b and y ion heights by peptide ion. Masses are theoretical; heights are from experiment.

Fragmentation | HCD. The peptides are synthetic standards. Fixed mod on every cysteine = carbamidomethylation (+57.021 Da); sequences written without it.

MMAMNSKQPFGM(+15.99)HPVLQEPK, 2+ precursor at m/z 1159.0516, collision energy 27
244.166:23 y2
334.125:24 b3
373.208:11 y3
465.166:6 b4
501.267:19 y4
579.209:12 b5
614.351:27 y5
666.241:9 b6
794.336:25 b7
810.472:48 y7
869.951:15 y15²⁺
922.394:96 b8
926.972:12 y16²⁺
947.531:13 y8
972.951:11 b17²⁺
992.493:8 y17²⁺
1028.011:7 y18²⁺
1037.473:77 b18²⁺
1085.999:7 b19²⁺
1395.709:100 y12
1507.631:28 b13
1523.767:18 y13

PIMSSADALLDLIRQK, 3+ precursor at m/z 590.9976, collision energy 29
147.113:2 y1
211.144:22 b2
272.682:1 y4²⁺
275.171:1 y2
329.224:2 y5²⁺
342.185:4 b3
386.737:2 y6²⁺
429.217:1 b4
431.272:5 y3
443.279:4 y7²⁺
499.821:2 y8²⁺
535.340:3 y9²⁺
544.357:5 y4
587.286:1 b6
592.854:2 y10²⁺
628.372:3 y11²⁺
657.441:7 y5
671.888:9 y12²⁺
702.313:4 b7
715.404:26 y13²⁺
748.911:2 b14²⁺
772.468:16 y6
780.924:100 y14²⁺
812.940:1 b15²⁺
837.466:21 y15²⁺
885.552:12 y7
886.434:2 b9
998.636:3 y8
1069.673:2 y9
1114.545:1 b11
1184.700:2 y10
1255.737:1 y11
1342.769:1 y12
1429.801:1 y13

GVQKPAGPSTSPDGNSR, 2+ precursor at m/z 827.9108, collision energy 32
157.097:11 b2
175.119:2 y1
285.156:22 b3
413.251:2 b4
433.215:21 y4
510.303:2 b5
537.744:1 y11²⁺
548.242:1 y5
581.341:3 b6
621.789:10 y13²⁺
638.362:2 b7
645.295:5 y6
685.837:15 y14²⁺
732.327:2 y7
740.855:2 b16²⁺
749.866:4 y15²⁺
1017.460:11 y10
1074.481:11 y11
1145.518:7 y12
1222.606:4 b13
1242.571:100 y13
1370.666:5 y14